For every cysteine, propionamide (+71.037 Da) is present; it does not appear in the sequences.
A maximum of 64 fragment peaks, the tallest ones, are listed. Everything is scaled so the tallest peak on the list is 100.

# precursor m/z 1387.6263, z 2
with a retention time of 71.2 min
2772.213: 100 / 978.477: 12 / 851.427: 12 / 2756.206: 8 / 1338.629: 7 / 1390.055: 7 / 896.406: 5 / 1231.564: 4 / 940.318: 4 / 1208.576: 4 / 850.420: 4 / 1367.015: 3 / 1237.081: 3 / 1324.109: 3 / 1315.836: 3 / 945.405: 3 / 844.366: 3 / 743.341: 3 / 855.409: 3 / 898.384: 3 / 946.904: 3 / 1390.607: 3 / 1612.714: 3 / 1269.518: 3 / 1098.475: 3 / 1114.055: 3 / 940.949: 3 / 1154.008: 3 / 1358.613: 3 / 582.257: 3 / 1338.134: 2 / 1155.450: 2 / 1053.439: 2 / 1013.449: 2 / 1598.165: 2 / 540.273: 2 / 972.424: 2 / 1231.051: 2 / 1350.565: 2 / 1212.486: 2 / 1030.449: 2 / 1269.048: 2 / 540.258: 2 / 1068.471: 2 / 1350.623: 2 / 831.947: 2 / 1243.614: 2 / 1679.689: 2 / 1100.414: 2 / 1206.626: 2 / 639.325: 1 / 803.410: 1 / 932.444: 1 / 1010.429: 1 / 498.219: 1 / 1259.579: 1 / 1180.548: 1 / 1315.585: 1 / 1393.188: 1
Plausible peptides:
#1 (ac)-SAGGPCPAAAGGGPGGASCSVGAPGGVSMFR - 0.60
Observed mass: 2773.238 Da
Annotated peaks:
mz,ion
540.258,y4
639.325,y5
850.420,y8
978.477,y10
1338.629,y13
1010.429,b12
1679.689,b20-H2O

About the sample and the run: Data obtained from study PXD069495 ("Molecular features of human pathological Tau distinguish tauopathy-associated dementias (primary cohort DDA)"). Derived from Homo sapiens. The proteins had been digested by trypsin. The spectra were recorded on timsTOF Pro.